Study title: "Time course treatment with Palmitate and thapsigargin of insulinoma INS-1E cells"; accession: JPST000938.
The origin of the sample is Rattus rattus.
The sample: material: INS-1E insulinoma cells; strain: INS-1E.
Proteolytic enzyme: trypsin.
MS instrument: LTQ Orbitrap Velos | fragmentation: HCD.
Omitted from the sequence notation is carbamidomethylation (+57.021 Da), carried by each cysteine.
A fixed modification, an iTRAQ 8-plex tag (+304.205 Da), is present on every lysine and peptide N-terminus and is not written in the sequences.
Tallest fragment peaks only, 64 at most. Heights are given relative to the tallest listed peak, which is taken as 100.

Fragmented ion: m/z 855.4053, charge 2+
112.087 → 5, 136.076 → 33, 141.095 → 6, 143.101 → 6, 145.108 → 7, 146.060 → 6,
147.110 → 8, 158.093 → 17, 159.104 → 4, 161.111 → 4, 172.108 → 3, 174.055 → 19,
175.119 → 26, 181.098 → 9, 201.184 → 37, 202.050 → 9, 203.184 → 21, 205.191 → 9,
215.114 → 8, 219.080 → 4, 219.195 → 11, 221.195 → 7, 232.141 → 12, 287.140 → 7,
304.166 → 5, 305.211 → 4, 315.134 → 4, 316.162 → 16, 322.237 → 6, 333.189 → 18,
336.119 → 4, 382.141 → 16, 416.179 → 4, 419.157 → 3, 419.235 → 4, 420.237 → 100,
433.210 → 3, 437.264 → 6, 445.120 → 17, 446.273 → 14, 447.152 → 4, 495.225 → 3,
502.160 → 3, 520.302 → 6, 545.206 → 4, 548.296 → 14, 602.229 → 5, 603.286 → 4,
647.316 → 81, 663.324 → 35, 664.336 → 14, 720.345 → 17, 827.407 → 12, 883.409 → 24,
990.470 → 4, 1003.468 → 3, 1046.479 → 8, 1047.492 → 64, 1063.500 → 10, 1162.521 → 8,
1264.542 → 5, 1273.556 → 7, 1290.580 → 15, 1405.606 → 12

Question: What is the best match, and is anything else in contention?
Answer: DQDGYYW(diox)ITGR
Conf.: 90%

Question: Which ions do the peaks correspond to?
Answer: y1 +R = 175.119, y2 +G = 232.141, y3 +T = 333.189, y4 +I = 446.273, y5 +W(diox) = 664.336, y6 +Y = 827.407, y7 +Y = 990.470, y8 +G = 1047.492, y9 +D = 1162.521, y10 +Q = 1290.580, b1 +D = 420.237, b2 +Q = 548.296, b3 +D = 663.324, b4 +G = 720.345, b5 +Y = 883.409, b6 +Y = 1046.479, b7 +W(diox) = 1264.542, y1-NH3 = 158.093, y2-NH3 = 215.114, y3-NH3 = 316.162, y5-NH3 = 647.316, y10-NH3 = 1273.556, a2 = 520.302, int. DGY = 336.119, int. YW(diox) = 382.141, int. W(diox)IT = 433.210, int. YW(diox)I = 495.225, int. YYW(diox) = 545.206, int. GYYW(diox) = 602.229, immonium R-NH3 = 112.087, immonium Y = 136.076, whole tag = 305.211

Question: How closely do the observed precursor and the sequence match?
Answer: theoretical_mz=855.4073; error=-2.3 ppm.